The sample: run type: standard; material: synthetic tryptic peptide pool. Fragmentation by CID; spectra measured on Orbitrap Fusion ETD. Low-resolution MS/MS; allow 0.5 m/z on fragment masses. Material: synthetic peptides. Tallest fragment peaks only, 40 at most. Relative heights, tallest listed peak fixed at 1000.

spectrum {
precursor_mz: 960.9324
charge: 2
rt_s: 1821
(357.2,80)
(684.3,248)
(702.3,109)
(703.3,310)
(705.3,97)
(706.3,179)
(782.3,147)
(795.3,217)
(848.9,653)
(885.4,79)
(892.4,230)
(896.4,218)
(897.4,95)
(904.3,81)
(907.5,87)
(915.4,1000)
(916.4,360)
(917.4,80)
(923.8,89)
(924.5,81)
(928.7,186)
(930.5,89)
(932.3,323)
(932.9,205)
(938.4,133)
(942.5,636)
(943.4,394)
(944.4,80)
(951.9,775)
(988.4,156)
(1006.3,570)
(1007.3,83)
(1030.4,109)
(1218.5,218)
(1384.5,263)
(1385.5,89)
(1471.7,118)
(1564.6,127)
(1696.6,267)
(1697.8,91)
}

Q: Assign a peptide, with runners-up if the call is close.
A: HSPQSPQEDPDC(+57.02)WPLK
Certainty: near certain, 99%

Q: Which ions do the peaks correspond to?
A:
- y3 +PLK, 357.2
- y5 +C(+57.02)W, 703.3
- y7 +PD, 915.4
- y8 +D, 1030.4
- y11 +PQE, 1384.5
- y12 +S, 1471.7
- y14 +PQ, 1696.6
- y14²⁺, 848.9
- y15²⁺ +S, 892.4
- b9, 1006.3
- b11 +PD, 1218.5
- b13 +C(+57.02)W, 1564.6
- b9-H2O, 988.4
- precursor-H2O²⁺, 951.9
- y7 13C, 916.4
- b9 13C, 1007.3
- y11 13C, 1385.5
- y14 13C, 1697.8

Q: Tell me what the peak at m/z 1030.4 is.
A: m/z 1030.4 corresponds to y8, i.e. the last 8 residues (DPDCWPLK), charge 1+.